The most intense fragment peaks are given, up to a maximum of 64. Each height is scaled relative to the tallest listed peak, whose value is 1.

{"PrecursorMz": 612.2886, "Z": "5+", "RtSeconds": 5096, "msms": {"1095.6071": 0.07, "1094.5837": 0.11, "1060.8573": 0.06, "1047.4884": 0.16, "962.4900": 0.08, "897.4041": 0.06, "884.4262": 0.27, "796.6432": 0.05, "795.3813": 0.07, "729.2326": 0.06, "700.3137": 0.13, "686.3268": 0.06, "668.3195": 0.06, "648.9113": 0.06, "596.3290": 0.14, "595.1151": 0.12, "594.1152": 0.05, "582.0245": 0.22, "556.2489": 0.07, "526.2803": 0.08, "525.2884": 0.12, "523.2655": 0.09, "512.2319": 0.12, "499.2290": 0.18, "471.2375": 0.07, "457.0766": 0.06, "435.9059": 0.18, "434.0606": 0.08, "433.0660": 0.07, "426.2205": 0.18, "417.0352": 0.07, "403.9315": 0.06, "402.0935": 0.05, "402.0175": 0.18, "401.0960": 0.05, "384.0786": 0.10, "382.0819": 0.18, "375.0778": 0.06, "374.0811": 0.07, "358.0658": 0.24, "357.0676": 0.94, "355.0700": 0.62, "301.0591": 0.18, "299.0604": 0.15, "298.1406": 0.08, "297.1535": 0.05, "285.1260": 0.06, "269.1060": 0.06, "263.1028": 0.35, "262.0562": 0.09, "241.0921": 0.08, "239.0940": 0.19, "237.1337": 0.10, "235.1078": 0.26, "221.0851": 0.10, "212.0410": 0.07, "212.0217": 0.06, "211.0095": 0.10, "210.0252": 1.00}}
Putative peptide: DFVHGGSIAYPHMQGSGGAHDSYAAAAARR
Reliability: 60%
Annotated peaks:
- 235.1078: a2
- 263.1028: b2
- 471.2375: a4
- 499.2290: b4
- 556.2489: b5
- 795.3813: b8-H2O
- 884.4262: b9
- 1047.4884: b10

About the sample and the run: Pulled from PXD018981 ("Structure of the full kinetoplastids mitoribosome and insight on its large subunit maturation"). Organisms in this study: Leishmania tarentolae and Trypanosoma cruzi cruzi. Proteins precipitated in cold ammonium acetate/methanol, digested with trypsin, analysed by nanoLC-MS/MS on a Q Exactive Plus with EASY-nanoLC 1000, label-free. Peptides were produced with trypsin as the protease.